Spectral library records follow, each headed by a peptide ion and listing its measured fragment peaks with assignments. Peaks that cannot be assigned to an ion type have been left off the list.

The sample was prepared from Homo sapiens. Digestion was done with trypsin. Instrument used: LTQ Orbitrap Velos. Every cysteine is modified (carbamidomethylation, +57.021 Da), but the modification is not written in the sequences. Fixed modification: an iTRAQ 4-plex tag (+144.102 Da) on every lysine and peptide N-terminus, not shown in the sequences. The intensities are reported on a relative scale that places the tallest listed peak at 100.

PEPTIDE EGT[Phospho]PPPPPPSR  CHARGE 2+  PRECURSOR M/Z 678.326
m/z 112.087 (I=1) R-NH3 immonium;
m/z 145.109 (I=16) cleaved tag;
m/z 158.093 (I=1) y(1)-NH3+;
m/z 167.082 (I=1) int PS-H2O;
m/z 167.118 (I=2) int PP-CO;
m/z 175.120 (I=9) y(1)+;
m/z 185.094 (I=1) int PS;
m/z 195.114 (I=6) int PP;
m/z 246.158 (I=11) a(1)+;
m/z 274.153 (I=13) b(1)+;
m/z 277.159 (I=1) y(5)++;
m/z 292.168 (I=2) int PPP;
m/z 325.686 (I=2) y(6)++;
m/z 331.176 (I=4) b(2)+;
m/z 342.179 (I=4) y(3)-NH3+;
m/z 359.205 (I=2) y(3)+;
m/z 374.213 (I=1) y(7)++;
m/z 414.213 (I=100) b(3)-H3PO4+;
m/z 439.232 (I=10) y(4)-NH3+;
m/z 456.258 (I=9) y(4)+;
m/z 476.253 (I=1) int PPPPS;
m/z 511.266 (I=8) b(4)-H3PO4+;
m/z 535.305 (I=1) y(5)-H2O+;
m/z 536.285 (I=10) y(5)-NH3+;
m/z 553.312 (I=15) y(5)+;
m/z 608.320 (I=2) b(5)-H3PO4+;
m/z 629.345 (I=1) precursor-H3PO4++;
m/z 629.844 (I=2) precursor-H3PO4++ isotope;
m/z 632.355 (I=2) y(6)-H2O+;
m/z 633.337 (I=9) y(6)-NH3+;
m/z 650.365 (I=25) y(6)+;
m/z 729.405 (I=1) y(7)-H2O+;
m/z 730.395 (I=3) y(7)-NH3+;
m/z 747.418 (I=26) y(7)+;
m/z 827.444 (I=1) y(8)-NH3+;
m/z 844.470 (I=24) y(8)+;
m/z 984.529 (I=2) y(10)-H3PO4+
P(correct): 0.99

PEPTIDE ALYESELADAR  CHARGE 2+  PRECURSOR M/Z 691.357
m/z 102.055 (I=2) E immonium;
m/z 112.087 (I=3) R-NH3 immonium;
m/z 136.076 (I=9) Y immonium;
m/z 145.108 (I=20) cleaved tag;
m/z 157.108 (I=2) y(1)-H2O+;
m/z 158.093 (I=12) y(1)-NH3+;
m/z 159.077 (I=2) int AD-CO;
m/z 175.119 (I=31) y(1)+;
m/z 185.129 (I=2) int LA;
m/z 187.071 (I=2) int AD;
m/z 188.151 (I=19) a(1)+;
m/z 189.087 (I=1) int ES-CO;
m/z 199.072 (I=3) int ES-H2O;
m/z 216.146 (I=34) b(1)+;
m/z 217.082 (I=5) int ES;
m/z 228.146 (I=2) y(2)-H2O+;
m/z 229.130 (I=11) y(2)-NH3+;
m/z 243.134 (I=1) int EL;
m/z 246.156 (I=100) y(2)+;
m/z 249.160 (I=3) int LY-CO;
m/z 265.118 (I=2) int YE-CO;
m/z 277.157 (I=2) int LY;
m/z 293.114 (I=5) int YE;
m/z 300.156 (I=3) int LAD;
m/z 301.236 (I=7) a(2)+;
m/z 312.155 (I=1) int SEL-H2O;
m/z 328.114 (I=3) int ESE-H2O;
m/z 329.231 (I=20) b(2)+;
m/z 330.166 (I=4) int SEL;
m/z 344.156 (I=3) y(3)-NH3+;
m/z 346.126 (I=2) int ESE;
m/z 361.182 (I=3) y(3)+;
m/z 362.136 (I=2) int YES-H2O;
m/z 380.146 (I=2) int YES;
m/z 401.202 (I=1) int SELA;
m/z 415.193 (I=2) y(4)-NH3+;
m/z 432.219 (I=2) y(4)+;
m/z 464.299 (I=10) a(3)+;
m/z 492.295 (I=9) b(3)+;
m/z 545.305 (I=6) y(5)+;
m/z 593.343 (I=2) a(4)+;
m/z 621.337 (I=7) b(4)+;
m/z 674.348 (I=1) y(6)+;
m/z 708.371 (I=3) b(5)+;
m/z 761.380 (I=8) y(7)+;
m/z 819.401 (I=3) b(6)-H2O+;
m/z 837.413 (I=3) b(6)+;
m/z 890.423 (I=3) y(8)+;
m/z 1053.482 (I=3) y(9)+;
m/z 1166.571 (I=3) y(10)+
P(correct): 0.99